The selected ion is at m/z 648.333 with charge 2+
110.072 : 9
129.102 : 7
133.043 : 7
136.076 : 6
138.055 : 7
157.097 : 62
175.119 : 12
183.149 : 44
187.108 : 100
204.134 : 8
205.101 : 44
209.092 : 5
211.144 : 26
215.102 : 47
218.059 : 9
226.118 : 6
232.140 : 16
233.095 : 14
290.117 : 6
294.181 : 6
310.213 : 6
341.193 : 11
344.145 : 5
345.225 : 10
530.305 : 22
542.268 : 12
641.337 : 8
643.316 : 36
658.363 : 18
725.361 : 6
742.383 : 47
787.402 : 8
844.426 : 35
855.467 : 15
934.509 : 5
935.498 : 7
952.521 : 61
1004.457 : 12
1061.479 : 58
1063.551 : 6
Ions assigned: 110.072: immonium H, 129.102: y1-H2O, 183.149: internal-PI-CO, 187.108: a2, 204.134: y2, 211.144: internal-PI, 215.102: b2, 310.213: internal-PIV, 341.193: y3, 344.145: b3, 542.268: y5, 643.316: y6, 725.361: y7-NH3, 742.383: y7, 855.467: y8, 934.509: y9-H2O, 935.498: y9-NH3, 952.521: y9, 1063.551: y10-H2O
Proposed sequence: DVEPIVTSNHGK 0.99
PTMs: none; Neutral mass: 1294.651 Da

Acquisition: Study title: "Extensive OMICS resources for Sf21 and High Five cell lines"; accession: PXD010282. The study's record names Spodoptera frugiperda and Trichoplusia ni. The sample: strain: Sf21; material: cells; extract: tryptic peptides, high pH reversed-phase prefractionated; method: MaxQuant Andromeda peak list, HCD FTMS. Digestion protease: trypsin. Peaks come from MaxQuant's processed lists, in which most multiply charged fragments are given as 1+.